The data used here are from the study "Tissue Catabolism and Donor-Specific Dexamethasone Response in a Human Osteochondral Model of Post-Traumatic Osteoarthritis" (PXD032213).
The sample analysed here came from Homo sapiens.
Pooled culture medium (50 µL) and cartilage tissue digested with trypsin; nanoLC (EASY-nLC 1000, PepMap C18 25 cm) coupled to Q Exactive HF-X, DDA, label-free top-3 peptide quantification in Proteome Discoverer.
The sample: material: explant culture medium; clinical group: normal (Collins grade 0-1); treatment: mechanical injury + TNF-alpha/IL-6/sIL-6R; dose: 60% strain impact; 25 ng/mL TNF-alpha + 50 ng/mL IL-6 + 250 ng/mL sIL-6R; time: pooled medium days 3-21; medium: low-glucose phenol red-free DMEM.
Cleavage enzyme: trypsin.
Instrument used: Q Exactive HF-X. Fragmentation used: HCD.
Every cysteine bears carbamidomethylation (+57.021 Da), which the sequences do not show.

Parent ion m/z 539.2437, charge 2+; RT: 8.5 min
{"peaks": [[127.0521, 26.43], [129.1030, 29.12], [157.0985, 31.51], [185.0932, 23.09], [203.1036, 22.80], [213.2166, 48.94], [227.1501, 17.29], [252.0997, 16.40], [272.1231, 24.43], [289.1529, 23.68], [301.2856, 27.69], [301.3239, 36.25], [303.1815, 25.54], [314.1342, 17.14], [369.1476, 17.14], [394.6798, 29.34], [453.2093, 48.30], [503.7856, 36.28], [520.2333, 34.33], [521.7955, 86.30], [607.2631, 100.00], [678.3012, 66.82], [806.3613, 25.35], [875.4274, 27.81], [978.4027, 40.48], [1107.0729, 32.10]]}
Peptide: VGDQASGCQR 0.99
Mods: only the fixed ones | Precursor error: +5.5 ppm | Intensity explained: 50% | Cleavages seen: 7 of 9 | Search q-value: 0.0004 | From protein: Cartilage oligomeric matrix protein (COMP, P49747) | Location: 214-223 | Taxon: Homo sapiens | Precursor neutral mass: 1076.473 Da
Ion assignments:
607.2631 y5
678.3012 y6
453.2093 b5-H2O
978.4027 y9
520.2333 y4
157.0985 b2
394.6798 y7-H2O++
129.1030 a2
303.1815 y2
806.3613 y7
272.1231 b3